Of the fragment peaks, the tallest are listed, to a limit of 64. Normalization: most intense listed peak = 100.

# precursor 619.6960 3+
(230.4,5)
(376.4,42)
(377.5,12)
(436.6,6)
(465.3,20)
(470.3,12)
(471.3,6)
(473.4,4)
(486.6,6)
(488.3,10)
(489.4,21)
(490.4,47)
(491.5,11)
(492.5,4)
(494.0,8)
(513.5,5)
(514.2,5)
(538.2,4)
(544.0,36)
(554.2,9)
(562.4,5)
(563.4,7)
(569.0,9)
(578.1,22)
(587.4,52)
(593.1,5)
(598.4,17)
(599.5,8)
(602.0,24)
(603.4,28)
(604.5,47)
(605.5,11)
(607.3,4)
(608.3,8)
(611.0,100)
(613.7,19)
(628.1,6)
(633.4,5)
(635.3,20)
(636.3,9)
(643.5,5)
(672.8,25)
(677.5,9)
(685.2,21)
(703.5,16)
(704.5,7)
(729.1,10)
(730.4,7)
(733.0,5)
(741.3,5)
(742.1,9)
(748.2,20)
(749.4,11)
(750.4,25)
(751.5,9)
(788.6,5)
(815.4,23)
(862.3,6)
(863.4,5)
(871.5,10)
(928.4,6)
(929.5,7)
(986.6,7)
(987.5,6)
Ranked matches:
- VEGDIK(tmt)GPEVDIK(tmt) | 0.50
- VEGDLK(tmt)GPEVDIK(tmt) | 0.50
Mass alone cannot separate the I and L versions.
Observed mass: 1856.066 Da
Fragment assignments (best match): {"604.5": "y3", "376.4": "y1", "544.0": "y11+++", "672.8": "y8++", "815.4": "y11++ or y5-NH3", "578.1": "b9++", "685.2": "b11++", "489.4": "y2", "703.5": "y4", "377.5": "y1 M+1", "605.5": "y3 M+1", "871.5": "b6", "729.1": "y9++", "569.0": "b9-H2O++", "494.0": "y7++", "986.6": "y7", "704.5": "y4 M+1", "929.5": "y6", "928.4": "b7", "514.2": "b5", "513.5": "b8++"}

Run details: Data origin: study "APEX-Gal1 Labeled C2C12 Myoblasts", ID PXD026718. This one is from Mus musculus. Sample details: strain: C2C12; material: myoblast cells; treatment: APEX-galectin-1 proximity labeling; extract: streptavidin enrichment of biotinylated proteins. Protein digestion was performed with trypsin. These are CID spectra acquired on Orbitrap Fusion. Fragment m/z values are accurate only to about 0.5.